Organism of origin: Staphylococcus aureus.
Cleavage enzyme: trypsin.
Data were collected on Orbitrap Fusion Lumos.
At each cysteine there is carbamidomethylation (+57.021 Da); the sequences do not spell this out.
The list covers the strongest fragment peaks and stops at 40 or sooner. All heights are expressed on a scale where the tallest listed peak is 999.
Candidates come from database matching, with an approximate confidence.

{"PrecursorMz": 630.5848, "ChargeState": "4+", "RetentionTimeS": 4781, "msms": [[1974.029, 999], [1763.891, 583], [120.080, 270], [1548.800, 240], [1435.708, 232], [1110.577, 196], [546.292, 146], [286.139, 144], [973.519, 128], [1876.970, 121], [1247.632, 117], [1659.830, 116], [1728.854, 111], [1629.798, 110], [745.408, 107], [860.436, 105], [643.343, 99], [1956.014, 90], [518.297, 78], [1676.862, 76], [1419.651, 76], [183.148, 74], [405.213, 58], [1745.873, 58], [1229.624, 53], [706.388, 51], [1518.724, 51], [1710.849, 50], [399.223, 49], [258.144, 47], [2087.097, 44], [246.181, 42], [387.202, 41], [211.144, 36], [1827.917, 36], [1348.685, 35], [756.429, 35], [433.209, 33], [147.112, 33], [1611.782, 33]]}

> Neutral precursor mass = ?
Multiplying (m/z − 1.00728) by 4 gives a neutral mass of 2518.310 Da.

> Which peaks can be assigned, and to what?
[(147.112, "y1 +K"), (246.181, "y2 +V"), (745.408, "y7"), (860.436, "y8 +D"), (973.519, "y9 +I"), (1110.577, "y10 +H"), (1247.632, "y11 +H"), (1348.685, "y12 +T"), (1435.708, "y13 +S"), (1548.800, "y14 +L"), (1676.862, "y15 +Q"), (1763.891, "y16 +S"), (1876.970, "y17 +I"), (1974.029, "y18 +P"), (2087.097, "y19 +I"), (433.209, "b4"), (546.292, "b5 +I"), (643.343, "b6 +P"), (756.429, "b7 +I"), (1229.624, "y11-H2O"), (1659.830, "y15-NH3"), (1745.873, "y16-H2O"), (1956.014, "y18-H2O"), (405.213, "a4"), (518.297, "a5"), (183.148, "internal IP-CO"), (211.144, "internal IP"), (286.139, "internal N[+0.9840]GI"), (399.223, "internal N[+0.9840]GII"), (120.080, "imm F")]

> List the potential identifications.
#1 FN[+0.9840]GIIPISQLSTHHIDSPSEVVK [probable]

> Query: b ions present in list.
b4, b5, b6 and b7.

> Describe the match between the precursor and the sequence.
Compared with the calculated m/z (630.5840), the error amounts to +1.3 ppm.

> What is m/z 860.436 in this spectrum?
m/z 860.436 = y8; the last 8 residues (DSPSEVVK), charge 1+.